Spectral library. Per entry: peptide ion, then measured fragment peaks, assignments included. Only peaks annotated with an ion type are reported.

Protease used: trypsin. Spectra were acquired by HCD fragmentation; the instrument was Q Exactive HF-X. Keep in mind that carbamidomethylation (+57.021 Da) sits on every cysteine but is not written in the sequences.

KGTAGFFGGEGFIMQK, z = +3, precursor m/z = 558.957
101.073 [7%] "imm(Q)"
102.057 [13%] "imm(E)"
104.055 [7%] "imm(M)"
120.083 [100%] "imm(F)"
129.104 [29%] "y1-H2O"
130.088 [5%] "y1-NH3"
147.115 [11%] "y1"
186.126 [19%] "b2"
244.096 [5%] "int(GGE)"
257.164 [5%] "y2-H2O"
258.147 [11%] "y2-NH3"
275.175 [10%] "y2"
318.186 [4%] "int(GFI)"
406.217 [22%] "y3"
415.235 [5%] "b5"
519.305 [13%] "y4"
544.297 [5%] "b6-H2O"
562.306 [31%] "b6"
709.375 [8%] "b7"
723.394 [20%] "y6"
766.401 [6%] "b8"
823.420 [9%] "b9"
909.454 [4%] "y8"
966.483 [9%] "y9"
1009.493 [5%] "b11"
Probability: 0.99

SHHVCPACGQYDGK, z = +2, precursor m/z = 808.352
110.073 [26%] "imm(H)"
129.104 [10%] "y1-H2O"
147.114 [8%] "y1"
186.126 [10%] "y2-H2O"
197.106 [6%] "a2"
204.137 [60%] "y2"
225.101 [100%] "b2"
319.165 [22%] "y3"
344.151 [47%] "b3-H2O"
362.162 [84%] "b3"
397.170 [11%] "int(HVC)"
433.240 [8%] "a4"
461.232 [49%] "b4"
482.230 [20%] "y4"
498.228 [6%] "y9++"
567.743 [6%] "b10++"
593.269 [10%] "y5-NH3"
621.263 [36%] "b5"
667.313 [16%] "y6"
696.305 [72%] "y12++"
696.805 [75%] "y12++ 13C"
764.827 [5%] "y13++"
789.358 [9%] "b7"
799.349 [8%] "p-H2O++"
799.849 [12%] "p-H2O++ 13C"
827.347 [16%] "y7"
898.378 [6%] "y8"
949.387 [6%] "b8"
977.437 [5%] "y9-H2O"
995.436 [61%] "y9"
1137.462 [7%] "y10-H2O"
1138.452 [12%] "y10-NH3"
1155.473 [66%] "y10"
1254.544 [37%] "y11"
1391.602 [21%] "y12"
1412.561 [11%] "b12"
Probability: 0.99

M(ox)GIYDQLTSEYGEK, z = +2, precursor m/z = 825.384
129.104 [21%] "y1-H2O"
130.088 [5%] "y1-NH3"
136.078 [50%] "imm(Y)"
147.115 [11%] "y1"
177.072 [5%] "a2"
205.067 [37%] "b2"
215.142 [4%] "int(LT)"
254.154 [17%] "b3-CH4SO"
258.148 [4%] "y2-H2O"
276.159 [6%] "y2"
290.157 [26%] "a3"
300.141 [4%] "b3-H2O"
318.152 [100%] "b3"
333.182 [14%] "y3"
407.159 [4%] "int(YDQ)"
481.219 [5%] "b4"
496.247 [19%] "y4"
596.247 [4%] "b5"
625.289 [7%] "y5"
712.320 [21%] "y6"
793.385 [5%] "p-CH4SO++"
793.886 [7%] "p-CH4SO++ 13C"
813.372 [33%] "y7"
926.459 [21%] "y8"
1037.500 [10%] "y9-NH3"
1054.521 [15%] "y9"
1169.548 [28%] "y10"
1315.596 [3%] "y11-NH3"
1332.615 [64%] "y11"
1445.693 [4%] "y12"
Probability: 0.99